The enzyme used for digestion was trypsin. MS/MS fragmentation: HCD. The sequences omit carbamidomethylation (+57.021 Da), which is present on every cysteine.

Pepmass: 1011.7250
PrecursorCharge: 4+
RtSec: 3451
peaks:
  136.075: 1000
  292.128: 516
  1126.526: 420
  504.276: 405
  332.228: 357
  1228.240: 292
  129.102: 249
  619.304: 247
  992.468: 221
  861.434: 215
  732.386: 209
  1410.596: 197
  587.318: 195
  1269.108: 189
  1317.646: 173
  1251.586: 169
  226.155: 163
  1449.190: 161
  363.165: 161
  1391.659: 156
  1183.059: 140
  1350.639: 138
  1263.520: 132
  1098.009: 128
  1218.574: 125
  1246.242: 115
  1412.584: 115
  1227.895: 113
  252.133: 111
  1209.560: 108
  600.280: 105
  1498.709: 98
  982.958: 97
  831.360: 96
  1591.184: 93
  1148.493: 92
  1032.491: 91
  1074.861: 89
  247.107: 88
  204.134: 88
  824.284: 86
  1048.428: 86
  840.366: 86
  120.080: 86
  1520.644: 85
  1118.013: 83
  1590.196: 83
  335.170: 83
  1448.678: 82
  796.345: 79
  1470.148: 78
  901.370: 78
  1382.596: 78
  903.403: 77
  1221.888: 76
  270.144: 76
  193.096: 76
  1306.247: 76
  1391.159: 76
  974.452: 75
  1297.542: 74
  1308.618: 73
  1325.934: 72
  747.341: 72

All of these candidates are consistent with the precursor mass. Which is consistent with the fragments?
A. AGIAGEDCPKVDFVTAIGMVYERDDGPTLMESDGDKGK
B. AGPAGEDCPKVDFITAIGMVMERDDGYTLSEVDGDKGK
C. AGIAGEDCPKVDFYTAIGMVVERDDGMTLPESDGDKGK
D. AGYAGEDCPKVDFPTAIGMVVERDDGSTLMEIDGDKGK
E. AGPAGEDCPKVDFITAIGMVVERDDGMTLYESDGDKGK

Option D.

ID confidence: high, 99%
Ions assigned: Imm-F at 120.080, y1-H2O at 129.102, Imm-Y at 136.075, y2 at 204.134, internal PK at 226.155, internal PTA-H2O at 252.133, internal PTA at 270.144, b3 at 292.128, y3 at 332.228, a4 at 335.170, b4 at 363.165, y5 at 504.276, internal PKVDF at 587.318, y6 at 619.304, y7 at 732.386, b15-NH3^2 at 796.345, b8 at 824.284, b16-H2O^2 at 831.360, b16^2 at 840.366, y8 at 861.434, y9-H2O at 974.452, y18^2 at 982.958, y9 at 992.468, y19^2 at 1032.491, y20^2 at 1098.009, y21-NH3^2 at 1118.013, y21^2 at 1126.526, b11 at 1148.493, y22^2 at 1183.059, y23-H2O^2 at 1209.560, y23^2 at 1218.574, y34^3 at 1227.895, y34^3 isotope at 1228.240, y35^3 at 1251.586, b12 at 1263.520, y24^2 at 1269.108, y25-H2O^2 at 1308.618, y25^2 at 1317.646, y13 at 1350.639, a13 at 1382.596, y26^2 at 1391.159, y26^2 isotope at 1391.659, b13 at 1410.596, y27^2 at 1448.678, y27^2 isotope at 1449.190, b28^2 at 1470.148